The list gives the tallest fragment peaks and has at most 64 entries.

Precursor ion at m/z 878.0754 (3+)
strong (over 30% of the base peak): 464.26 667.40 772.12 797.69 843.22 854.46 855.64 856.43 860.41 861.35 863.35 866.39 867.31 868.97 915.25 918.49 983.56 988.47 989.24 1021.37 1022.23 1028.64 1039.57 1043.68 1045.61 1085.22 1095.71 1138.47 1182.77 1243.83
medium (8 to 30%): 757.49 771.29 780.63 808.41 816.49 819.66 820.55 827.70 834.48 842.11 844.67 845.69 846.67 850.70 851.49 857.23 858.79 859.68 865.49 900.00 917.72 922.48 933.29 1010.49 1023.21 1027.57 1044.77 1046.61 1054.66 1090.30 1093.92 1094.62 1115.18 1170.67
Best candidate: LMLTEDDDPSTDFINANYLPGYK (prob. 0.90)
Mods: none | Elemental formula: C117H174N26O41S | Monoisotopic mass: 2631.2051 Da | Matched intensity: 22% | Backbone bonds with an ion: 8 of 22 | Order taken from the database: L1-L3, T4-D8, P9-D12, F13-I14, N15-A16, N17-Y18, P20-Y22
Peak labels: 464.26 y4, 667.40 b12^2, 797.69 b14^2, 850.70 y15^2, 854.46 y7, 933.29 b8, 1028.64 b18^2, 1039.57 y9, 1085.22 b19^2, 1138.47 y20^2, 1243.83 b22^2

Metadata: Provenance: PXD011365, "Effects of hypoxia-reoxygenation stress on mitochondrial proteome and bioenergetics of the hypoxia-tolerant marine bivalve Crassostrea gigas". Source organism: Magallana gigas. Sample details: material: gill mitochondria; extract: phosphoprotein-enriched mitochondrial proteins. The peptides result from digestion with trypsin. The fragment scans are low resolution (about ±0.5 m/z).